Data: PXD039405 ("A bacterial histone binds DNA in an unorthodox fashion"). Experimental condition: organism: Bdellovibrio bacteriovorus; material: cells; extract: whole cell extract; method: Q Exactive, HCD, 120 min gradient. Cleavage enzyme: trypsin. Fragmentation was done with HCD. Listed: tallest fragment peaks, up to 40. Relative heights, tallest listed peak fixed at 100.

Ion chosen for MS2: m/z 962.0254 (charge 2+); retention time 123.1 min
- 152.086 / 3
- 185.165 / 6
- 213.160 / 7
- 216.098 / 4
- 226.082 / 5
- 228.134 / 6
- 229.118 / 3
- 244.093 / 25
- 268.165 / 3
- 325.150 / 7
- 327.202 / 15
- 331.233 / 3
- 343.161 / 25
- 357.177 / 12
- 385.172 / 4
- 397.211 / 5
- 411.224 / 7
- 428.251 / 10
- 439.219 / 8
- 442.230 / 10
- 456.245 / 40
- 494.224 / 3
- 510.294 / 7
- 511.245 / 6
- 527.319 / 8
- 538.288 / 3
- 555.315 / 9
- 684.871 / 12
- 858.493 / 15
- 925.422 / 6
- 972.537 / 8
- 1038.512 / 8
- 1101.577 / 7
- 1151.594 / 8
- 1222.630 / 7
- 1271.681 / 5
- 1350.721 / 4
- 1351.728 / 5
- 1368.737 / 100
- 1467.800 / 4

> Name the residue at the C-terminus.
Lysine (K).

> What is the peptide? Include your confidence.
VLNEVPGLENPTSELLAK, 99%

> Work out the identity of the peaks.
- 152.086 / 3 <?>
- 185.165 / 6 <a2>
- 213.160 / 7 <b2>
- 216.098 / 4 <internal NE-CO>
- 226.082 / 5 <internal NE-H2O>
- 228.134 / 6 <internal LN>
- 229.118 / 3 <internal EV>
- 244.093 / 25 <internal NE>
- 268.165 / 3 <internal PGL>
- 325.150 / 7 <internal NEV-H2O>
- 327.202 / 15 <b3>
- 331.233 / 3 <y3>
- 343.161 / 25 <internal NEV>
- 357.177 / 12 <internal LNE>
- 385.172 / 4 <?>
- 397.211 / 5 <internal PGLE>
- 411.224 / 7 <?>
- 428.251 / 10 <a4>
- 439.219 / 8 <b4-NH3>
- 442.230 / 10 <?>
- 456.245 / 40 <b4>
- 494.224 / 3 <?>
- 510.294 / 7 <?>
- 511.245 / 6 <?>
- 527.319 / 8 <a5>
- 538.288 / 3 <b5-NH3>
- 555.315 / 9 <b5>
- 684.871 / 12 <y13++>
- 858.493 / 15 <y8>
- 925.422 / 6 <?>
- 972.537 / 8 <y9>
- 1038.512 / 8 <?>
- 1101.577 / 7 <y10>
- 1151.594 / 8 <?>
- 1222.630 / 7 <?>
- 1271.681 / 5 <y12>
- 1350.721 / 4 <y13-H2O>
- 1351.728 / 5 <y13-H2O 13C>
- 1368.737 / 100 <y13>
- 1467.800 / 4 <y14>

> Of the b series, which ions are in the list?
b2, b3, b4 and b5.

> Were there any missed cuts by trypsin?
None were missed.

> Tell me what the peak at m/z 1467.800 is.
The signal at m/z 1467.800 is annotated y14: the last 14 residues (VPGLENPTSELLAK), charge 1+.